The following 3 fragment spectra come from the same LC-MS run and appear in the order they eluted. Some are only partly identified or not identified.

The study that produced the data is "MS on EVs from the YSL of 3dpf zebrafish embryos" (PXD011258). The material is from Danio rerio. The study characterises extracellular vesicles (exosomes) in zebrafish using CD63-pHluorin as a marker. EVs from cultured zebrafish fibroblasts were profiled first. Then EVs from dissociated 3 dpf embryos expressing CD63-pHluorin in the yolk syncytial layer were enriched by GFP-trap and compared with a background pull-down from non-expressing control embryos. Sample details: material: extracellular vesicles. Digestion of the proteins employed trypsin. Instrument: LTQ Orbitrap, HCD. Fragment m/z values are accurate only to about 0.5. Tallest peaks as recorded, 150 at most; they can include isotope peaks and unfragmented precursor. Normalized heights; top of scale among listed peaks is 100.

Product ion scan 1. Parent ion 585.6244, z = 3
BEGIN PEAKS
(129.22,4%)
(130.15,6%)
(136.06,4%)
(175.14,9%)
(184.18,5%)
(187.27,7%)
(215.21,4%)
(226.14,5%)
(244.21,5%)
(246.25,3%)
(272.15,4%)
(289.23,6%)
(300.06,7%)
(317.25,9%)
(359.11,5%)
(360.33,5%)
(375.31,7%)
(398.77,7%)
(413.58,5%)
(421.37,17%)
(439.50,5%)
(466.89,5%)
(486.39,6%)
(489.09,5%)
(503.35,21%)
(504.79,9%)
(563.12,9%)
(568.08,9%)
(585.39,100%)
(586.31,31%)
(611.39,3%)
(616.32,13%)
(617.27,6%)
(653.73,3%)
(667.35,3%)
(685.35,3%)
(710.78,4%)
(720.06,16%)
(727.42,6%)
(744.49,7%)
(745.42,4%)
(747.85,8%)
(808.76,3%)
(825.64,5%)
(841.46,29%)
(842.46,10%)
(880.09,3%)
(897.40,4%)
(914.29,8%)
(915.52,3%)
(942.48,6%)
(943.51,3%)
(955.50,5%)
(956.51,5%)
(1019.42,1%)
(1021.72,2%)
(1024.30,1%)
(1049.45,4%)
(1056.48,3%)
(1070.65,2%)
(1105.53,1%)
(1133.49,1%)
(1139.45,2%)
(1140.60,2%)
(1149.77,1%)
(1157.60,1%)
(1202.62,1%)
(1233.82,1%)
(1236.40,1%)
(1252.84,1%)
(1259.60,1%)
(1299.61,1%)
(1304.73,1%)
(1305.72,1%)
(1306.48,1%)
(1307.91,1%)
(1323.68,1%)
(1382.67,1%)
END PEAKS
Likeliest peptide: NW(+15.99)GSHSQTPQIQSIR, probability 0.75
Measured neutral mass: 1753.851 Da
Peak assignments: y7 = 841.46, y4 = 503.35, y7^2+ = 421.37, y13^2+ = 720.06, y5 = 616.32, y7 isotope = 842.46, y1 = 175.14, b2 = 317.25, b8 = 914.29, y3 = 375.31, y6 = 744.49, y5 isotope = 617.27, y8 = 942.48, a2 = 289.23, y6-NH3 = 727.42, y6 isotope = 745.42, b6 = 685.35, y8 isotope = 943.51, b6-H2O = 667.35, b10 = 1139.45, b10 isotope = 1140.60, y9 = 1070.65, y10 = 1157.60

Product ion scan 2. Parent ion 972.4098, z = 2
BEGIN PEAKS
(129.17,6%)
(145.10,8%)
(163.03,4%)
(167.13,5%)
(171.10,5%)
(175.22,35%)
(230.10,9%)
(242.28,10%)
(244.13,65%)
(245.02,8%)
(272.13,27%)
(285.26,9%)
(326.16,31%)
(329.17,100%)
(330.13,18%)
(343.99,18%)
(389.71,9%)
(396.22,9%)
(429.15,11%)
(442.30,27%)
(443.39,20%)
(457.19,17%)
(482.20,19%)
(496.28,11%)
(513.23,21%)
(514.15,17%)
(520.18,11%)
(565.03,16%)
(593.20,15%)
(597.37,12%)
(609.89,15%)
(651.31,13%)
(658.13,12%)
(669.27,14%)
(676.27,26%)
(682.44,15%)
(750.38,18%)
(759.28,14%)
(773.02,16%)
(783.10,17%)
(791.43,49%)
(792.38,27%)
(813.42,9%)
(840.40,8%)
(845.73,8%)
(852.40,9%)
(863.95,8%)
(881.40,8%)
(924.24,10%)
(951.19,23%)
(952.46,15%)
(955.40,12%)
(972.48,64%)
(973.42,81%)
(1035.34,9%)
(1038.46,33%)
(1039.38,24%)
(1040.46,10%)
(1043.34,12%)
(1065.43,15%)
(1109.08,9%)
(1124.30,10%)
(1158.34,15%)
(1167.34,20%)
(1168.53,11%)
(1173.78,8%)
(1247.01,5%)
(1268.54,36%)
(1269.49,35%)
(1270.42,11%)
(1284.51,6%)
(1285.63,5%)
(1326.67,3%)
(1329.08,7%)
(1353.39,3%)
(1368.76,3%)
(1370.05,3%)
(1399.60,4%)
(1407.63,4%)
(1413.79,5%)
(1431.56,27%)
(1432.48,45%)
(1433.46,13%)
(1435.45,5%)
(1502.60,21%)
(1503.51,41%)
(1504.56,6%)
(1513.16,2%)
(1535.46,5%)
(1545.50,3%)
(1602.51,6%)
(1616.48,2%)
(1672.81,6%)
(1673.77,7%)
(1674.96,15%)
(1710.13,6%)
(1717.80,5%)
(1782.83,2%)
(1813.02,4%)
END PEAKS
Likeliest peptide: (+57.02)-DVGLAYTESC(+57.02)PEC(+57.02)TER, probability 0.65 or D(+57.02)VGLAYTESC(+57.02)PEC(+57.02)TER, probability 0.05
The site of the modification is ambiguous.
Measured neutral mass: 1942.805 Da
Peak assignments for the first candidate: b3 = 329.17, a2 = 244.13, y6 = 791.43, y10 = 1268.54, y10 isotope = 1269.49, y1 = 175.22, y8 = 1038.46, b2 = 272.13, y6 isotope = 792.38, b4 = 442.30, y11 = 1431.56, b6 = 676.27, y8 isotope = 1039.38, y7 = 951.19, b5 = 513.23, y12 = 1502.60, y9 = 1167.34, y4 = 565.03, b7-H2O = 759.28, b6-H2O = 658.13, y9 isotope = 1168.53, a1 = 145.10, y14 isotope = 1673.77, y14 = 1672.81

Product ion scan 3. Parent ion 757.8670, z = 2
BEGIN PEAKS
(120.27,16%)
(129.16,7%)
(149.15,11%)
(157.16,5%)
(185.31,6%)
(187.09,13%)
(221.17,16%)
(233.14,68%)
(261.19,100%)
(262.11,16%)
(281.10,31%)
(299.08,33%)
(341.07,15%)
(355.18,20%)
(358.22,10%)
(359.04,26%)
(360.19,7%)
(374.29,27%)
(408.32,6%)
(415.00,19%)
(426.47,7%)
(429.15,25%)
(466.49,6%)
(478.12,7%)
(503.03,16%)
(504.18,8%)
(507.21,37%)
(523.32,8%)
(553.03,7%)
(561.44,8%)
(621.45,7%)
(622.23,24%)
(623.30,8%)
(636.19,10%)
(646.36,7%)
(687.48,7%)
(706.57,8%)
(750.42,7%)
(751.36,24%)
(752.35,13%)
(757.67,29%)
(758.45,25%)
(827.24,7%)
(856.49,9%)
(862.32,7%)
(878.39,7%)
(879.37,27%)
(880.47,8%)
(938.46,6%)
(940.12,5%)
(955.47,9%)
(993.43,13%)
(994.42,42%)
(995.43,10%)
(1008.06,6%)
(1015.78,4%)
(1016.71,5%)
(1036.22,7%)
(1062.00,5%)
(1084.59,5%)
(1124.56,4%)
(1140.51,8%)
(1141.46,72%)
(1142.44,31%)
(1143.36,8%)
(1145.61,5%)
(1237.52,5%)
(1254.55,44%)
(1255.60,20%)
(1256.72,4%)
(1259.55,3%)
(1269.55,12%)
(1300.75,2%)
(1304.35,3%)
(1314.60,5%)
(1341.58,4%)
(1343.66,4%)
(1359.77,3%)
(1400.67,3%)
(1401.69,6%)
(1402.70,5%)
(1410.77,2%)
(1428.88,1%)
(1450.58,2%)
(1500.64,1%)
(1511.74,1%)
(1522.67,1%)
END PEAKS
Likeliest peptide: IFLFDQEN(+0.98)FQGR, probability 0.98
PTMs: deamidation on N8; Theoretical neutral mass: 1513.7201 Da; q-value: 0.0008; Measured neutral mass: 1513.719 Da
Peak assignments: b2 = 261.19, y9 = 1141.46, a2 = 233.14, y10 = 1254.55, y8 = 994.42, y4 = 507.21, y9 isotope = 1142.44, y7 = 879.37, b3 = 374.29, y6 = 751.36, y5 = 622.23, y10 isotope = 1255.60, y6 isotope = 752.35, b5 = 636.19, y8 isotope = 995.43, y7 isotope = 880.47, y5 isotope = 623.30, y7-NH3 = 862.32, y3 = 360.19, y11 = 1401.69, y10-NH3 = 1237.52, y1-H2O = 157.16, y11 isotope = 1402.70